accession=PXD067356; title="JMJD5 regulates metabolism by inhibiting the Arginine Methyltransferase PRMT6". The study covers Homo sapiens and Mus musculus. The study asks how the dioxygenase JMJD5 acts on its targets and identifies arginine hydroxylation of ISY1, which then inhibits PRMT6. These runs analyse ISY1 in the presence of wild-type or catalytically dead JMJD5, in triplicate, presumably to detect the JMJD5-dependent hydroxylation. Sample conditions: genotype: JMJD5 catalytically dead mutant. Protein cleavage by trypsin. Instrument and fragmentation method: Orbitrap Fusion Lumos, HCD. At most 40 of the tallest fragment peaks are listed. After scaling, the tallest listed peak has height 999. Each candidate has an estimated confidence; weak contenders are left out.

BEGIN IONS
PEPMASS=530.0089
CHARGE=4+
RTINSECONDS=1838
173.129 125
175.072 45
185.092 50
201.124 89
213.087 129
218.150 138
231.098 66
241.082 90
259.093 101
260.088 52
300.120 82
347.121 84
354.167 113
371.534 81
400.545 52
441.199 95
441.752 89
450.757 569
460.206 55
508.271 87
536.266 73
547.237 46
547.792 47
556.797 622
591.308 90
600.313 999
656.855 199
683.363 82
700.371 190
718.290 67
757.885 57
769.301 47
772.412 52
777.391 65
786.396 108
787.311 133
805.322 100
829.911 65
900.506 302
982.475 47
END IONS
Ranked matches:
1) EELSSGDSLSPDPWKRDAK [99%]
PTMs: none | Mass error: -0.4 ppm | Bonds covered: 11 of 18 | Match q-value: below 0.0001 | Precursor neutral mass: 2116.006 Da
Identified fragments: 175.072 internal-SS; 185.092 internal-SP; 201.124 y2-NH3; 213.087 internal-PD; 218.150 y2; 231.098 a2; 241.082 b2-H2O; 259.093 b2; 260.088 internal-SGD; 300.120 internal-SPD; 347.121 internal-SSGD; 354.167 b3-H2O; 371.534 y9^3; 400.545 y10^3; 441.199 b4-H2O; 441.752 y7-H2O^2; 450.757 y7^2; 508.271 y8^2; 547.792 y9-H2O^2; 556.797 y9^2; 591.308 y10-H2O^2; 600.313 y10^2; 656.855 y11^2; 683.363 internal-PWKRD; 700.371 y12^2; 718.290 b7; 757.885 y13^2; 777.391 y14-H2O^2; 786.396 y14^2; 787.311 b8-H2O; 805.322 b8; 829.911 y15^2; 900.506 y7